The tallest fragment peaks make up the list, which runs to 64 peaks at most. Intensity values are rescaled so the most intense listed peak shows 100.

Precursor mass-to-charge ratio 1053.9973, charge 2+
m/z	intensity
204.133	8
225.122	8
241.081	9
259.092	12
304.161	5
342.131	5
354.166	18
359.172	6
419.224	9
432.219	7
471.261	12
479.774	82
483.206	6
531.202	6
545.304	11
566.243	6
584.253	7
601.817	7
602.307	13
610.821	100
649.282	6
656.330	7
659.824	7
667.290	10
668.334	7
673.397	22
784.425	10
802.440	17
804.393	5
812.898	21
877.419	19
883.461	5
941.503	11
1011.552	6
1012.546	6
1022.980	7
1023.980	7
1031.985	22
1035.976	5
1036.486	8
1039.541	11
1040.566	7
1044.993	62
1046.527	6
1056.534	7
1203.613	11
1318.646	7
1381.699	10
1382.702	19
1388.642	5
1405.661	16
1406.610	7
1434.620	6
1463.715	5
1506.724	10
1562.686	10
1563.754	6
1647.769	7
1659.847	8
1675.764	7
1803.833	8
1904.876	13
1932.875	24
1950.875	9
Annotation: y2 +ER = 304.161 | y3 +Q = 432.219 | y4 +L = 545.304 | y5 +K = 673.397 | y6 +E = 802.440 | y9^2 +FDR = 610.821 | y10^2 +D = 668.334 | y13^2 +TTS = 812.898 | y14^2 +E = 877.419 | b2 +[Gln->pyro-Glu]-QI = 225.122 | b3 +E = 354.166 | b4 +E = 483.206 | b5 +T = 584.253 | b13 = 1562.686 | b14 +L = 1675.764 | b15 +Q = 1803.833 | b16 +E = 1932.875 | y6-H2O = 784.425 | y8-NH3 = 1056.534 | y9-NH3 = 1203.613 | y9-H2O^2 = 601.817 | y9-NH3^2 = 602.307 | y10-NH3 = 1318.646 | y10-NH3^2 = 659.824 | y11-NH3 = 1405.661 | y12-NH3 = 1506.724 | b5-H2O = 566.243 | b6-H2O = 667.290 | a16 = 1904.876 | precursor-H2O^2 = 1044.993 | internal-EE-H2O = 241.081 | internal-EE = 259.092
Assignment: [Gln->pyro-Glu]-QIEETTSDFDREKLQER (0.99)
Modifications: cyclisation to pyroglutamate on the N-terminus
Chemical formula: C88H139N25O35
Precursor error: -3.1 ppm
Cleavages seen: 12 of 16
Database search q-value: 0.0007

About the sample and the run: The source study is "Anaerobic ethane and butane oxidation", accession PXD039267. Two anaerobic bioreactor enrichments seeded with wastewater sludge were fed ethane or butane with nitrate to study nitrate-dependent oxidation of short-chain gaseous alkanes by "Ca. Alkanivorans nitratireducens". Metaproteomics was done on biomass taken in Phase 1 (nitrate reduction to nitrite and dinitrogen) and Phase 2 (nitrite reduction to ammonium and dinitrogen) of batch tests for each reactor. Digestion protease: trypsin. Note that the data were acquired on Q Exactive with HCD fragmentation.